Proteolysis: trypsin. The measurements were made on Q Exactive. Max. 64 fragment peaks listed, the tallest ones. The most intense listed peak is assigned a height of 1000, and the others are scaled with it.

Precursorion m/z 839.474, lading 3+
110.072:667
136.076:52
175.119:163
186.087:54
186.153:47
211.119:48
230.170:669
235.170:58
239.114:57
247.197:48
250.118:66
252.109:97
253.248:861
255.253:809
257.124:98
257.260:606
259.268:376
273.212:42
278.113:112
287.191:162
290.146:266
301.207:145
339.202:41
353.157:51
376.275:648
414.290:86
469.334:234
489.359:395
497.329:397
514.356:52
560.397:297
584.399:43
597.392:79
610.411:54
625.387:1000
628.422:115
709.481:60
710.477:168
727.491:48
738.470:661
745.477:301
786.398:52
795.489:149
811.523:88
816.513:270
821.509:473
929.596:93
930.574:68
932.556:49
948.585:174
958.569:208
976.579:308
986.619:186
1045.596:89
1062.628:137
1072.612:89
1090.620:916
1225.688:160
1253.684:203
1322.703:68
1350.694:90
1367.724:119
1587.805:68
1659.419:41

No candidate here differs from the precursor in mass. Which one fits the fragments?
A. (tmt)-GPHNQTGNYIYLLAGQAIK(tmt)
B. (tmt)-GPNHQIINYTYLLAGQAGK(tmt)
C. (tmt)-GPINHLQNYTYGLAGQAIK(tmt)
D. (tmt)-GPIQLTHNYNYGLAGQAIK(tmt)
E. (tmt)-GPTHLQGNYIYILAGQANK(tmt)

Choose D, (tmt)-GPIQLTHNYNYGLAGQAIK(tmt).

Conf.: confident, 99%
Identified fragments: immonium H 110.072, immonium Y 136.076, int(GQ) 186.087, int(TH-CO) 211.119, whole tag 230.170, int(TH) 239.114, int(NY-CO) 250.118, int(HN) 252.109, int(AGQ) 257.124, int(NY) 278.113, b_1 287.191, int(PIQ) 339.202, int(THN) 353.157, y_1 376.275, a_3 469.334, y_2 489.359, b_3 497.329, y_3 560.397, a_4 597.392, b_4 625.387, a_5 710.477, b_5 738.470, y_5 745.477, y_6 816.513, b_6-H2O 821.509, y_7 929.596, a_7 948.585, b_7-H2O 958.569, b_7 976.579, y_8 986.619, a_8 1062.628, b_8-H2O 1072.612, b_8 1090.620, a_9 1225.688, b_9 1253.684, b_10-NH3 1350.694, b_10 1367.724, b_12 1587.805